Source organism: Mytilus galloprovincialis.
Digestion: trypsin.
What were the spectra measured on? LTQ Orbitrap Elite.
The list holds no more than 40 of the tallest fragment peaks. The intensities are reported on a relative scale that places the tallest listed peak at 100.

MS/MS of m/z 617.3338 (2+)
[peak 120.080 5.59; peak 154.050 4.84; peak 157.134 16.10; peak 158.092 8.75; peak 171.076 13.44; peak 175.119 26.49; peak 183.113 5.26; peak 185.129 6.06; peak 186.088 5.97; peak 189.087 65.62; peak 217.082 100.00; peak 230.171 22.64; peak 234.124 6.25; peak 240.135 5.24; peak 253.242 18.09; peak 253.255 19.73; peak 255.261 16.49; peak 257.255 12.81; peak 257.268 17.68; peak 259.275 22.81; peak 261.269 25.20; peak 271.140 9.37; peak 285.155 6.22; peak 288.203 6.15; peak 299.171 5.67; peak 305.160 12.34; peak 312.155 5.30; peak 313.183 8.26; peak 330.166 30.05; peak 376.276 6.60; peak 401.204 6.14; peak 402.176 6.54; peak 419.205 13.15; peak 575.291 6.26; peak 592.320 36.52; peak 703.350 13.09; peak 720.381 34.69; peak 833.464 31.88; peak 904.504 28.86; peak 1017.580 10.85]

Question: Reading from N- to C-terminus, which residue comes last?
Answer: R, arginine.

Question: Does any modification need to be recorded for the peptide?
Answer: Nope.

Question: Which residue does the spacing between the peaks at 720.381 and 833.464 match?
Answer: The spacing of 113.083 matches leucine or isoleucine (L/I), whose residue mass is 113.084.

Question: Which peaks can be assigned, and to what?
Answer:
| m/z | ion |
|---|---|
| 175.119 | y1 +R |
| 592.320 | y5 |
| 720.381 | y6 +Q |
| 833.464 | y7 +I |
| 904.504 | y8 +A |
| 1017.580 | y9 +L |
| 217.082 | b2 +SE |
| 330.166 | b3 +L |
| 401.204 | b4 +A |
| 158.092 | y1-17 |
| 305.160 | y2-17 |
| 419.205 | y3-17 |
| 575.291 | y5-17 |
| 703.350 | y6-17 |
| 312.155 | b3-18 |
| 189.087 | a2 |
| 157.134 | int. LA-28 |
| 185.129 | int. LA |
| 186.088 | int. QG |
| 271.140 | int. GVN |
| 285.155 | int. QGV |
| 299.171 | int. IQG |
| 120.080 | imm F |

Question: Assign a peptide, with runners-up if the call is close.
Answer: SELAIQGVNFR
Confidence: confident